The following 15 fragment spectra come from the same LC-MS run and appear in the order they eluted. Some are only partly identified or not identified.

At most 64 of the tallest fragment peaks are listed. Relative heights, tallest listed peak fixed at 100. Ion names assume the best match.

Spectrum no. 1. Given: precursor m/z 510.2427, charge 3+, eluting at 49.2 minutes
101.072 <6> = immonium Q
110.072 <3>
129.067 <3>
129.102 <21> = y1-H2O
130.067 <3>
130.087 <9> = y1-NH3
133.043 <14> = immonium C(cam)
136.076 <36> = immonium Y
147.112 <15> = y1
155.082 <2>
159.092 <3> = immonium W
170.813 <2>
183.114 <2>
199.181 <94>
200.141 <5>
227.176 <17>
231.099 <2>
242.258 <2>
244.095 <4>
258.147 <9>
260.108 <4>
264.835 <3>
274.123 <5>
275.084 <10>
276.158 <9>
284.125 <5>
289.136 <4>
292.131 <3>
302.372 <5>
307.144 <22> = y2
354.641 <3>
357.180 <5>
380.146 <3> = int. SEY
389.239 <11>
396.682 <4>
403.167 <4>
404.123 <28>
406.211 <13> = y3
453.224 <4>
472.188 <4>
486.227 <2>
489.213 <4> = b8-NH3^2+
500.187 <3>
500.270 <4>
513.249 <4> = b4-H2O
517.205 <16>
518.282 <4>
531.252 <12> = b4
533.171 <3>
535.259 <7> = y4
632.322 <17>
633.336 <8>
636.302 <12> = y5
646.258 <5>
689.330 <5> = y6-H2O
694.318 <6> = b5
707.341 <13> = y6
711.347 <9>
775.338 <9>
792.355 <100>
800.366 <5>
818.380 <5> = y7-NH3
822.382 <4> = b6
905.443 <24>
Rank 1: KWSEYQATEVC[Carbamidomethyl]K (secure, 99%)
Precursor mass error: +2.3 ppm
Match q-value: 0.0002
Protein: Ferrochelatase, mitochondrial (HEM15, P16622)
Probably co-isolated: LLC[Carbamidomethyl]NEIEK (2+, m/z 509.77): 227.18 b2 | 276.16 y2 | 389.24 y3 | 518.28 y4 | 632.32 y5 | 792.36 y6 | 905.44 y7

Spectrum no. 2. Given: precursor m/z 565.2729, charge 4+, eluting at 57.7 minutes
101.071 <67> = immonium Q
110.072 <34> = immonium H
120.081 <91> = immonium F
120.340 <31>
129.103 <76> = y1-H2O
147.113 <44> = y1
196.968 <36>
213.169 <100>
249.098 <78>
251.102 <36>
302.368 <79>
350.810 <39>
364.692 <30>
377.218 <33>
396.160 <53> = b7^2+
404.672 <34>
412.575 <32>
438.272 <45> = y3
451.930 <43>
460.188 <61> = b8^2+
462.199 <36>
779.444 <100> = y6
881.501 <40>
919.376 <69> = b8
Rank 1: HGHNETDQPSFTQPLMYKK (probable, 90%)
Precursor mass error: +1.7 ppm
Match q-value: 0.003
Protein: 2-oxoglutarate dehydrogenase, mitochondrial (KGD1, P20967)

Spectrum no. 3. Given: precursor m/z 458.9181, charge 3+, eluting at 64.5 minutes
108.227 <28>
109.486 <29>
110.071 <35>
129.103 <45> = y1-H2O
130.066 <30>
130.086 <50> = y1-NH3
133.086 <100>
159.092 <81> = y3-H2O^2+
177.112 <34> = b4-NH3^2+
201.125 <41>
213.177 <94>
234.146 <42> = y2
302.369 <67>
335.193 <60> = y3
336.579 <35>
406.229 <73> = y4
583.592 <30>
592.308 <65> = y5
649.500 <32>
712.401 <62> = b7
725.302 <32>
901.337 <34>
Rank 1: KAGILNDAWATSK (probable, 90%)
Precursor mass error: +1.6 ppm
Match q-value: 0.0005
Protein: Small ribosomal subunit protein bS16m (MRPS16, Q02608)

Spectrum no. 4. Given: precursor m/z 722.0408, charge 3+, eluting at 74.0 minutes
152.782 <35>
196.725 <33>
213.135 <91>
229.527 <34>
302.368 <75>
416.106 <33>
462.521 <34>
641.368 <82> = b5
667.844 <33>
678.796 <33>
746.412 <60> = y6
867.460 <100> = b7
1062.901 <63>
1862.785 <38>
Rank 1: ERIEIPEPYQYTVDQKR (uncertain, 60%)

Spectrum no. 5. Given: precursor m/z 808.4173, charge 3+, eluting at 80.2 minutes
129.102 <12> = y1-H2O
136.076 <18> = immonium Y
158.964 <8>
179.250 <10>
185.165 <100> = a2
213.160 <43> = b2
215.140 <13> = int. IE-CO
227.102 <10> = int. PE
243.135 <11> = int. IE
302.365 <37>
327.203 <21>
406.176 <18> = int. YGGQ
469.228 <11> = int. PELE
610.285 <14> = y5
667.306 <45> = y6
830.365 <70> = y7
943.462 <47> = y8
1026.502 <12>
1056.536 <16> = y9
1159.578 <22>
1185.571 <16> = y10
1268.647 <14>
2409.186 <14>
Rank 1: VIEDAKKDPELEILYGGQYDK (probable, 90%)
Precursor mass error: +1.4 ppm
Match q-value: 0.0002
Protein: Delta-1-pyrroline-5-carboxylate dehydrogenase, mitochondrial (PUT2, P07275)

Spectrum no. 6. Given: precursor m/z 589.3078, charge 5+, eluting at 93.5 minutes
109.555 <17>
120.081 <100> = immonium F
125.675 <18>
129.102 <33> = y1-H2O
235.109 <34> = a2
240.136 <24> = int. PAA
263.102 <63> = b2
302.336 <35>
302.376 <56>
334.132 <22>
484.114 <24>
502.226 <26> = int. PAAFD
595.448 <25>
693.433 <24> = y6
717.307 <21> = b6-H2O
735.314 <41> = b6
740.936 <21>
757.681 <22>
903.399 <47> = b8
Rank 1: DFYHATPAAFDVQTTTANGIKFSLKAK (uncertain, 60%)

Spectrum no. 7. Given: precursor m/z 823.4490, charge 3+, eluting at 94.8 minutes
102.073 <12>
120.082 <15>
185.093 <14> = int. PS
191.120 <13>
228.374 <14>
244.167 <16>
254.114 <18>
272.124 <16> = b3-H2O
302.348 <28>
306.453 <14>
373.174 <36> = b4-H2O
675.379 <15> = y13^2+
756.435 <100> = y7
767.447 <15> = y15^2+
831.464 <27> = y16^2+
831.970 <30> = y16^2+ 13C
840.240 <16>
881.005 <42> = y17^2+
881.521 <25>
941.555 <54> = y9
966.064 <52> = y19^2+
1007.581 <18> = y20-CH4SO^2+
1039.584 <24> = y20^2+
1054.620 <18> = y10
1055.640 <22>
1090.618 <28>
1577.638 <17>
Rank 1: STTTM[Oxidation]GLVQALSAHLGKPSIANVR (probable, 90%)
Precursor mass error: +1.4 ppm
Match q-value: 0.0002
Protein: C-1-tetrahydrofolate synthase, mitochondrial (MIS1, P09440)

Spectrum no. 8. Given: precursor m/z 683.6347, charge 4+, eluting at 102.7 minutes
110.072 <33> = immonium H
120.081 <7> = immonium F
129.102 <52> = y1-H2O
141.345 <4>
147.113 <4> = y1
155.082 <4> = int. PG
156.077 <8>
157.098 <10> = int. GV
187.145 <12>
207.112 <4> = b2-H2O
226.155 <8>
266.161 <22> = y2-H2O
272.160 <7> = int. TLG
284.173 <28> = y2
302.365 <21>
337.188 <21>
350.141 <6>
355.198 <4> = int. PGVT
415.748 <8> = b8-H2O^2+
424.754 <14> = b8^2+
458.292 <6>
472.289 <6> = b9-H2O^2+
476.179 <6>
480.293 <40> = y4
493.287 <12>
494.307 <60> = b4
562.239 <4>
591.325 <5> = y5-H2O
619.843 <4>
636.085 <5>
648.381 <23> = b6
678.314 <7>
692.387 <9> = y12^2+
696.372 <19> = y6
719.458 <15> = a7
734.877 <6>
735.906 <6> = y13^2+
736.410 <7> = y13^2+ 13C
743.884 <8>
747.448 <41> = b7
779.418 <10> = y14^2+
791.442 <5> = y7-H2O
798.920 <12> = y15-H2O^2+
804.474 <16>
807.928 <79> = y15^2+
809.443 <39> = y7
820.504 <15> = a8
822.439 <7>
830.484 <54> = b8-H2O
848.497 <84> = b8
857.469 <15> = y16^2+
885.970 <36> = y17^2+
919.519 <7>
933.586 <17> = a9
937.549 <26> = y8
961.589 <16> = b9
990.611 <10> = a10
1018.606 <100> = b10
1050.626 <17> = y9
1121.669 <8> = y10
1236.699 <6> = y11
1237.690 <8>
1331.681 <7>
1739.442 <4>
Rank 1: [Gln->pyro-Glu]-QLLRPGVTLGVGSSFDALKLSEPVHK (secure, 99%)
Precursor mass error: +1.0 ppm
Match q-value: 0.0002
Protein: Non-selective voltage-gated ion channel 1 (POR1, P04840)

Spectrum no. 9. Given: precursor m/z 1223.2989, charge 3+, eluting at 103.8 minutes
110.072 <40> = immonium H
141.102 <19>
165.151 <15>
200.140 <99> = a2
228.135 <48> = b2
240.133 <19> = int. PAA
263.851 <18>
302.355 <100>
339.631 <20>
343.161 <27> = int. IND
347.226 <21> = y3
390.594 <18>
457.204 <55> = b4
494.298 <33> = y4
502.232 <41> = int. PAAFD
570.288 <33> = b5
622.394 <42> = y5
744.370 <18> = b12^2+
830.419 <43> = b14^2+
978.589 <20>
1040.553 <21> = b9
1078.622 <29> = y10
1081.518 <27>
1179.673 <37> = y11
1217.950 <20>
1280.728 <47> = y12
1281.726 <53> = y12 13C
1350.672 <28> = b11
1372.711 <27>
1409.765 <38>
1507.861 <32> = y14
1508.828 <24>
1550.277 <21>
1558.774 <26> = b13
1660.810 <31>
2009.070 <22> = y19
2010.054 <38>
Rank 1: NINDLLNKDFYHATPAAFDVQTTTANGIKFSLK (probable, 90%)
Precursor mass error: +1.8 ppm
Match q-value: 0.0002
Protein: Non-selective voltage-gated ion channel 1 (POR1, P04840)

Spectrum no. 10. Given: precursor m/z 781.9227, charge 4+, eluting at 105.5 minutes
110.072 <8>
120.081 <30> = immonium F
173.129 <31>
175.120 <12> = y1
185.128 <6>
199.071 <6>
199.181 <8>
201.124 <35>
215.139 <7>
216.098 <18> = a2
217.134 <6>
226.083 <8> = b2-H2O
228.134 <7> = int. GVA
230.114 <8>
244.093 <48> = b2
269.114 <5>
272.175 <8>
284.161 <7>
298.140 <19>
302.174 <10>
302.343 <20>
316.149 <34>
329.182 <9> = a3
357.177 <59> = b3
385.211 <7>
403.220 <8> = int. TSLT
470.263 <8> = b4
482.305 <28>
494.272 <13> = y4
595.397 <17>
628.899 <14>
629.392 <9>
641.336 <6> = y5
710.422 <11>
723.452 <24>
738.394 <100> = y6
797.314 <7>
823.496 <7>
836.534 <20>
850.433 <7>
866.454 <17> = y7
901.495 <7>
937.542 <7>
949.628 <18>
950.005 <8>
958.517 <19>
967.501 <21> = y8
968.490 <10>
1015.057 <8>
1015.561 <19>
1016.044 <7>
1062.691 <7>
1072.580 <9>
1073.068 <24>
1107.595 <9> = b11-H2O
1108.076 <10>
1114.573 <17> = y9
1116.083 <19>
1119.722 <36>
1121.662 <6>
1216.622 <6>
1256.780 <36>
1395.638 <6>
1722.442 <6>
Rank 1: NELITSLTPGVAKSAVLNTTFTQPFFTAR (probable, 90%)
Precursor mass error: +0.4 ppm
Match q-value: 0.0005
Protein: Non-selective voltage-gated ion channel 1 (POR1, P04840)

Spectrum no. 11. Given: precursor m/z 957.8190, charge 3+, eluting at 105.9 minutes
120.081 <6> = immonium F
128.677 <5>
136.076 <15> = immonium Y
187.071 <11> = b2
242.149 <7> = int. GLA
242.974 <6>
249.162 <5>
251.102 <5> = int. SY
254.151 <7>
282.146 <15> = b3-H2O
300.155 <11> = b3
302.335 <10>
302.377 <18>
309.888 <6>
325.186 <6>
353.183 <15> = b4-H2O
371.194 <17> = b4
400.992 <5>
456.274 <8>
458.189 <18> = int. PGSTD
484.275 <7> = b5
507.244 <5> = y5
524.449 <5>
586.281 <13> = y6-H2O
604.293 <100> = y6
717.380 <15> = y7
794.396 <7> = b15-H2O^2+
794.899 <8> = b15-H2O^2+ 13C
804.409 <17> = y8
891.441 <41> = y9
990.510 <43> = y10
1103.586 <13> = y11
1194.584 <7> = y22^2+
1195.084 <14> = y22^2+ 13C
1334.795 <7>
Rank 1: EGLALSSNISRDFQSYIVSSLPGSTDK (probable, 90%)
Precursor mass error: +1.9 ppm
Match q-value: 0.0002
Protein: Cytochrome b-c1 complex subunit 1, mitochondrial (COR1, P07256)

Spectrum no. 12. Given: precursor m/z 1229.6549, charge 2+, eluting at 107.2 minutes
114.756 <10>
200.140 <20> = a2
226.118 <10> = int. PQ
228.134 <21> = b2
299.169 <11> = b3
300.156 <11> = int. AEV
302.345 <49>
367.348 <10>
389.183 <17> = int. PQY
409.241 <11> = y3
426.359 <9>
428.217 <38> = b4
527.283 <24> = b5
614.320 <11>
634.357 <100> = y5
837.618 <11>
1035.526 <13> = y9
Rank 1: NIAEVVSQADIVIAAC[Carbamidomethyl]GIPQYVK (probable, 90%)
Precursor mass error: +0.6 ppm
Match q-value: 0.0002
Protein: C-1-tetrahydrofolate synthase, mitochondrial (MIS1, P09440)

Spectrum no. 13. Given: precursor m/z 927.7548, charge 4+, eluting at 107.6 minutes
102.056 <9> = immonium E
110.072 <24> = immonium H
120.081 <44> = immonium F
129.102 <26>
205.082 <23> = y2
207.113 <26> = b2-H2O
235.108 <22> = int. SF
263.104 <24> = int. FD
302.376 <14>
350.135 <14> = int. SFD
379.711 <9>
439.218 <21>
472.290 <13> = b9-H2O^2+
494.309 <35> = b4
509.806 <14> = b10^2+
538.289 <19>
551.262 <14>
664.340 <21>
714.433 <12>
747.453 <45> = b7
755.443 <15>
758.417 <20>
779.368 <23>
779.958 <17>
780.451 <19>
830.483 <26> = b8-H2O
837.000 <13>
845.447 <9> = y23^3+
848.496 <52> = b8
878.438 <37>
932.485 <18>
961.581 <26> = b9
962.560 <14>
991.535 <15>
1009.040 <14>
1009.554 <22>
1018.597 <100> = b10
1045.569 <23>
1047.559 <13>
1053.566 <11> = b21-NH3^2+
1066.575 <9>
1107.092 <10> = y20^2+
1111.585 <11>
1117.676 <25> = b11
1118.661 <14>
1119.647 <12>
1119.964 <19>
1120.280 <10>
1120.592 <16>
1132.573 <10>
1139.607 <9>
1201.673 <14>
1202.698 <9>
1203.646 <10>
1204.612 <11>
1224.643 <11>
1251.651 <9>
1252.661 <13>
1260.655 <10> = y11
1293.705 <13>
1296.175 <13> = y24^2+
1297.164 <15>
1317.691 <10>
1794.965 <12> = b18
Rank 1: [Gln->pyro-Glu]-QLLRPGVTLGVGSSFDALKLSEPVHKLGWSLSFDA (probable, 90%)
Precursor mass error: +4.8 ppm
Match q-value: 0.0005
Protein: Non-selective voltage-gated ion channel 1 (POR1, P04840)

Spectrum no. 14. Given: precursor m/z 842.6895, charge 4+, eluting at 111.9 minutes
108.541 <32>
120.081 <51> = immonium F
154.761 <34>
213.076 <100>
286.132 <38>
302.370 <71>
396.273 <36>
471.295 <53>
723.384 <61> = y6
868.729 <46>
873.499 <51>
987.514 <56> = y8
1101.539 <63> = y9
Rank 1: KPTILILDEATSALDVESEGAINYTFGQLMK (uncertain, 60%)

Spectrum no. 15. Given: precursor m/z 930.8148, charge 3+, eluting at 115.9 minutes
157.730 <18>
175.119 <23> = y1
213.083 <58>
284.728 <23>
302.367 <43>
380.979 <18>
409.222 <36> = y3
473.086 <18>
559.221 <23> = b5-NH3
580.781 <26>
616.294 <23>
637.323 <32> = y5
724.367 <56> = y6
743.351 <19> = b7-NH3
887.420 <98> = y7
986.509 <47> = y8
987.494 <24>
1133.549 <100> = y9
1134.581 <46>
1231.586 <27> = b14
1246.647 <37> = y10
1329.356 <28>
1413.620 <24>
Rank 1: WFAGNLASGGAAGALSLLFVYSLDYAR (probable, 90%)
Precursor mass error: +1.7 ppm
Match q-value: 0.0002
Protein: ADP,ATP carrier protein 2 (PET9, P18239)

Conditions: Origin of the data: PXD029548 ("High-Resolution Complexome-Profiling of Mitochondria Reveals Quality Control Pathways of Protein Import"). The sample material stems from Saccharomyces cerevisiae. Conditions of this sample: material: isolated mitochondria; extract: digitonin-solubilised protein complexes, blue native gel slice; fraction: gel slice 113. Proteins were digested with trypsin. MS instrument: Orbitrap Exploris 480.